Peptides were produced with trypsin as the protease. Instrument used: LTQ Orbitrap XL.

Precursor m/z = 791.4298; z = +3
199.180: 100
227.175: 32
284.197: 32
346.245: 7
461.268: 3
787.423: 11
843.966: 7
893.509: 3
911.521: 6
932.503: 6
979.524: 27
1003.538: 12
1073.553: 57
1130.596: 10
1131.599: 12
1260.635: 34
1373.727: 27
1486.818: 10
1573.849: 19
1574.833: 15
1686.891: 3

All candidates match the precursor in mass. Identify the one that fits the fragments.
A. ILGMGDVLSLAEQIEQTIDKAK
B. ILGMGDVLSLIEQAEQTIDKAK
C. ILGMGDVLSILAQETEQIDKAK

B.

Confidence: 99%
Fragment matches:
199.18 a2
227.18 b2
284.20 b3
346.25 y3
461.27 y4
787.42 y14(2+)
843.97 y15(2+)
893.51 y16(2+)
932.50 y8
979.52 y18(2+)
1003.54 y9
1073.55 y20(2+)
1131.60 y10
1260.64 y11
1373.73 y12
1486.82 y13
1573.85 y14